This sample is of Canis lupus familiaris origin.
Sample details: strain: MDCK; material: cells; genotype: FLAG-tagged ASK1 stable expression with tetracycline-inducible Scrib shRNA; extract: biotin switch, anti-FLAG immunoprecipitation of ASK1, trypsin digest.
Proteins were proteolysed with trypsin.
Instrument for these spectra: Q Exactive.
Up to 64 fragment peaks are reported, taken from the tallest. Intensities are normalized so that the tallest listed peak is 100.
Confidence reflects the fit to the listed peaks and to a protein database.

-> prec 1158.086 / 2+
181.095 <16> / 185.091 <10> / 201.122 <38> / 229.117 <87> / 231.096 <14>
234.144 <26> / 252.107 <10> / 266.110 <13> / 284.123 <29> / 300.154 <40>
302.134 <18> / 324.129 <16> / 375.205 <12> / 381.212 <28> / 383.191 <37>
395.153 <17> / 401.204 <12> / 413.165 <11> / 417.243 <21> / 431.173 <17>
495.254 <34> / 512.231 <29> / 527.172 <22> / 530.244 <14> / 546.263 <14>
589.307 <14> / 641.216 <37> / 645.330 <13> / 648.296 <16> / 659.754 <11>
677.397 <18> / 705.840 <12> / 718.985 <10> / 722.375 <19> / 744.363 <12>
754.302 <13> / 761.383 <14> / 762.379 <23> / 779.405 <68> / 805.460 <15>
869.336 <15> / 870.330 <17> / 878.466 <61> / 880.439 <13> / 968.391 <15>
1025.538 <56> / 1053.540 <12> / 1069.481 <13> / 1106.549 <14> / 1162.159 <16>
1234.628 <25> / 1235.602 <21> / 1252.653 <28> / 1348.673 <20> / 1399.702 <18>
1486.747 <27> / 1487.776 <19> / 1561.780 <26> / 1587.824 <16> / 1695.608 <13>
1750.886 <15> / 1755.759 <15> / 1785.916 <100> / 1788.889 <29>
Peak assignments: 234.144 -> y(2) +SK | 381.212 -> y(3) +F | 495.254 -> y(4) +N | 722.375 -> y(6) +NL | 779.405 -> y(7) +G | 878.466 -> y(8) +V | 1025.538 -> y(9) +F | 1252.653 -> y(11) +NL | 1486.747 -> y(13) +SF | 1587.824 -> y(14) +T | 1785.916 -> y(16) +PT | 229.117 -> b(2) +VE | 300.154 -> b(3) +A | 401.204 -> b(4) +T | 530.244 -> b(5) +E | 761.383 -> y(7)-H2O | 762.379 -> y(7)-NH3 | 383.191 -> b(4)-H2O | 512.231 -> b(5)-H2O | 201.122 -> a(2) | 231.096 -> int(TE) | 284.123 -> int(EAT-H2O) | 302.134 -> int(EAT) | 431.173 -> int(EATE) | 648.296 -> int(PTTSFN)
ID: VEATEPTTSFNLFVGNLNFSK (confident)
Modified residues: none
Molecular formula: C105H159N25O34
Backbone bonds with an ion: 14 of 20
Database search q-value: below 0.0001
Measured neutral mass: 2314.157 Da
Order taken from the database: V1-E2, P6-T7, S9-F10, N11-L12, N16-L17, S20-K21